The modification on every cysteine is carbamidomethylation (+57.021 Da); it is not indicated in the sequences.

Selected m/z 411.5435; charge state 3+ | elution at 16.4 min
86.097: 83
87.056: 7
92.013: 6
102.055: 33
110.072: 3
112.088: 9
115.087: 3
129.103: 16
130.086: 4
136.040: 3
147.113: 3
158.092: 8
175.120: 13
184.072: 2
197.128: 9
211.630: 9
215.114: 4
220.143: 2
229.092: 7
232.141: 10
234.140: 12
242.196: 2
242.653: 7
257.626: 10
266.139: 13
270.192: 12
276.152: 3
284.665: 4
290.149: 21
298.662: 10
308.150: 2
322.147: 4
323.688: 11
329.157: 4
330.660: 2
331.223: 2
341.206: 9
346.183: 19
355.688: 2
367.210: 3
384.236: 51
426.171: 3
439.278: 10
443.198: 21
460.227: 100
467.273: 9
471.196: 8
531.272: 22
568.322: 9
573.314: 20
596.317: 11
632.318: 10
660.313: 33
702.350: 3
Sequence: RLNM[+15.9949]EINNGR
Confidence: confident, 99%
Matched intensity: 75%; Backbone bonds with an ion: 8 of 9; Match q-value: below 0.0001; From protein: Chlorophyll a-b binding protein, chloroplastic (PANT1444_LOCUS7748, A0A7S0EGL1); Position in protein: 316-325; Measured neutral mass: 1231.609 Da
Fragment annotation:
  460.23 y4
  86.10 immonium L/I
  384.24 b3
  660.31 b5
  102.06 immonium E
  531.27 b4
  443.20 y4-NH3
  573.31 y5
  346.18 y3
  266.14 b4^2
  175.12 y1
  270.19 b2
  596.32 b5-CH4SO
  632.32 a5
  257.63 b4-NH3^2
  232.14 y2
  467.27 b4-CH4SO
  112.09 immonium R-NH3
  158.09 y1-NH3
  87.06 immonium N
  229.09 int. NN
  329.16 y3-NH3
  215.11 y2-NH3
  322.15 b5-NH3^2
  702.35 y6
  367.21 b3-NH3
  242.20 a2
  330.66 b5^2

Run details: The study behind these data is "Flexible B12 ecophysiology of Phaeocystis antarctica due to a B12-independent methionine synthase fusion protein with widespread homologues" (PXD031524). This sample is of Phaeocystis antarctica origin. Protease for the digest: trypsin. The mass spectrometer was Q Exactive.